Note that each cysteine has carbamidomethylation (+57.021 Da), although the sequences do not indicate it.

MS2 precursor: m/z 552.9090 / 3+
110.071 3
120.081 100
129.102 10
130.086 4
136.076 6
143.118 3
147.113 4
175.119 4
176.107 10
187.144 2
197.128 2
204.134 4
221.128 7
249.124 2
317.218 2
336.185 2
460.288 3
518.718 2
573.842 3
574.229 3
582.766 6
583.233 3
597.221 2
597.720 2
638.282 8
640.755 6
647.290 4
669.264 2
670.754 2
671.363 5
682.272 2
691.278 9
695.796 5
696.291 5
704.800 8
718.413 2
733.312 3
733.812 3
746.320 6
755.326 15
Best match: FTDEYQLFEELGK plus a calcium ion in place of two protons (+37.947 Da), site not determined
Match confidence: 90%
Not ruled out: none found
Organism: Bos taurus
Fragment matches:
147.113: y1+
204.134: y2+
317.218: y3+
582.766: y9++
647.290: y10++
704.800: y11++
755.326: y12++
249.124: b2+
129.102: y1-H2O+
130.086: y1-NH3+
638.282: y10-H2O++
695.796: y11-H2O++
696.291: y11-NH3++
746.320: y12-H2O++
221.128: a2+
120.081: Imm-F
136.076: Imm-Y

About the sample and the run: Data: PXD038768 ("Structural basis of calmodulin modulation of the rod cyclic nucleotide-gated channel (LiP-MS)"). The specimen is from Bos taurus. Digested with trypsin. The peptide ions were fragmented by HCD; the mass spectrometer was Orbitrap Exploris 480.